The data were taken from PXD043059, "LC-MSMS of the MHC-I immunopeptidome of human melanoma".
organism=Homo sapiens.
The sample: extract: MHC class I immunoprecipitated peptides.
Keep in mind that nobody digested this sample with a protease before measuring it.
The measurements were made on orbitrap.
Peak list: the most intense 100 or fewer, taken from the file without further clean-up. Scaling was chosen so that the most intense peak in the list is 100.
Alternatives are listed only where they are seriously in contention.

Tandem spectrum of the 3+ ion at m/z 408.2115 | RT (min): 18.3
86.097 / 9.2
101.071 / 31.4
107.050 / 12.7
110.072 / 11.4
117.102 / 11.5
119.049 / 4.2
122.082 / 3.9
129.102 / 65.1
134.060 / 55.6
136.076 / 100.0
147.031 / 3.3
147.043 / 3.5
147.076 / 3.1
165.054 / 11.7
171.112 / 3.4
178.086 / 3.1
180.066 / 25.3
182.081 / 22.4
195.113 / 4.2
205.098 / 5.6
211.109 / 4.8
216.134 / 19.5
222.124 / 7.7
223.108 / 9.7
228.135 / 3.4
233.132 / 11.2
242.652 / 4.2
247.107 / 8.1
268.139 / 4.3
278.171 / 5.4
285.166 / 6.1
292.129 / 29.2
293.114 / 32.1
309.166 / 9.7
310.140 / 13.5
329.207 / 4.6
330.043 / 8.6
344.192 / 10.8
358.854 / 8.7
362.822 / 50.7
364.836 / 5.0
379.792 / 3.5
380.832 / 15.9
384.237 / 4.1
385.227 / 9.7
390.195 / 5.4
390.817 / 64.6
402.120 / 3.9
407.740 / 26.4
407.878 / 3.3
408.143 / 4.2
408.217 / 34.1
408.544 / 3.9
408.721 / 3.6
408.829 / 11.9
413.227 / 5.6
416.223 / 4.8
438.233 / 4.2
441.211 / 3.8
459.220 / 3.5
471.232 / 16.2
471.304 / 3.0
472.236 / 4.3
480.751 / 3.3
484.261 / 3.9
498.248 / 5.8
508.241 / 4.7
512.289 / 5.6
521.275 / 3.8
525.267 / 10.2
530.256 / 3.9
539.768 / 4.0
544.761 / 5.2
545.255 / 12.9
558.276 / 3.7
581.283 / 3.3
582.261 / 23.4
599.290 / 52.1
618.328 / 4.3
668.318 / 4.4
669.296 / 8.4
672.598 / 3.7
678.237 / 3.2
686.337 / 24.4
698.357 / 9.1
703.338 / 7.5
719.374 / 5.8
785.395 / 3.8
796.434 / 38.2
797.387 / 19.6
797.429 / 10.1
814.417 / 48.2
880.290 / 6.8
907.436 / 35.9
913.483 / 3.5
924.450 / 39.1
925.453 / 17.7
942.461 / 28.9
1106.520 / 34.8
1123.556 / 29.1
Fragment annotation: y1 at 182.081, y2 at 310.140, y3 at 438.233, y4 at 525.267, y8++ at 498.248, y9 at 1123.556, b2 at 228.135, b3 at 384.237, b4 at 512.289, b6 at 698.357, b7 at 785.395, b8 at 913.483, b9++ at 521.275, y2-H2O at 292.129, y2-NH3 at 293.114, y4-NH3 at 508.241, y9-NH3 at 1106.520, b2-NH3 at 211.109, int. SKQ at 344.192, int. QRQ at 413.227, int. DSKQ at 459.220, int. RQAD at 471.232, int. QRQA at 484.261, immonium Q at 101.071, immonium Y at 136.076, int. RQAD M+1 at 472.236
Sequence: VQRQADSKQY
Confidence: very strong, 99%
Modifications: none
Monoisotopic mass: 1221.6102 Da
Error: +2.0 ppm
Cleavages seen: 8 of 9
Protein: Protein OS-9 (OS9, Q13438)
Location: 259-268
Protein's organism: Homo sapiens
Measured neutral mass: 1221.613 Da